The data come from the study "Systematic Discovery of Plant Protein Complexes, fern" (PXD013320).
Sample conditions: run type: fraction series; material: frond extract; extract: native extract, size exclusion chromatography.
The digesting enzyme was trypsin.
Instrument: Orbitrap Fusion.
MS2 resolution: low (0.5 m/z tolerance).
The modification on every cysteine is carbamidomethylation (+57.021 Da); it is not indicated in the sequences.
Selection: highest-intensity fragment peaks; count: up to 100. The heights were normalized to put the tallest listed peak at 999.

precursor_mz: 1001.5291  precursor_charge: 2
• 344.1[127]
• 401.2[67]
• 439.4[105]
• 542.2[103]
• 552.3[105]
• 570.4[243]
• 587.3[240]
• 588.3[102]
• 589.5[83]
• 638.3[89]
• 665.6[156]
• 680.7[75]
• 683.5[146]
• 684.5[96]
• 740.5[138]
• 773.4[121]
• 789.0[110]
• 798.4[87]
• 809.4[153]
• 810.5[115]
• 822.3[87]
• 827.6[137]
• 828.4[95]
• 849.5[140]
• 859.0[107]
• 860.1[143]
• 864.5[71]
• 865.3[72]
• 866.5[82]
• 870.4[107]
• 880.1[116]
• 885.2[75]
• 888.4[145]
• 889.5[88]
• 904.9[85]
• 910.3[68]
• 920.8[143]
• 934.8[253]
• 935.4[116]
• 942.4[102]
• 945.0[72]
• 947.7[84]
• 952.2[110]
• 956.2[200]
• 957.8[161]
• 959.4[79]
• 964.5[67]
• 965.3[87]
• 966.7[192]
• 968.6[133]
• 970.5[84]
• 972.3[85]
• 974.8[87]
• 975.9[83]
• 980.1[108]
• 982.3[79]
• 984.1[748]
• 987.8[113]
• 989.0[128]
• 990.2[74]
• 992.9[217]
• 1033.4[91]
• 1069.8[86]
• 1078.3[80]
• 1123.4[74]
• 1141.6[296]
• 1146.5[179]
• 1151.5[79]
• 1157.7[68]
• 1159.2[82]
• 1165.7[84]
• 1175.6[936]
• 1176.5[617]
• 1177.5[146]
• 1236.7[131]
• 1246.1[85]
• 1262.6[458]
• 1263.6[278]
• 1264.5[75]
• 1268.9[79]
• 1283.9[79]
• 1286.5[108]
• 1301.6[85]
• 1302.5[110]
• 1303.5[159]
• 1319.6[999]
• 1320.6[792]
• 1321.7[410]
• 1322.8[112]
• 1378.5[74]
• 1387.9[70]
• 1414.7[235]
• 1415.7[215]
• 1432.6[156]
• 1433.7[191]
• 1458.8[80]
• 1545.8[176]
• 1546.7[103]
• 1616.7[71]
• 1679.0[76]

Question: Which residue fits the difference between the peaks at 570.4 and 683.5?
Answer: Peak-to-peak difference 113.1; matches leucine or isoleucine (L/I), residue mass 113.1.

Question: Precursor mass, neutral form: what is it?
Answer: 2001.044 Da; that is (m/z − 1.00728) times 2.

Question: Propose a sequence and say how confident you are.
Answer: LITELIGSPNDEDLGFLR (confidence 0.99)

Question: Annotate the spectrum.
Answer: 552.3 b5-H2O, 570.4 b5, 587.3 y5-H2O, 588.3 y5-H2O isotope, 683.5 b6, 740.5 b7, 773.4 y14 2+, 809.4 b8-H2O, 827.6 b8, 828.4 b8 isotope, 849.5 y7, 888.4 y16 2+, 945.0 y17 2+, 964.5 y8, 1175.6 y10, 1176.5 y10 isotope, 1262.6 y11, 1263.6 y11 isotope, 1319.6 y12, 1320.6 y12 isotope, 1414.7 y13-H2O, 1432.6 y13, 1545.8 y14, 1546.7 y14 isotope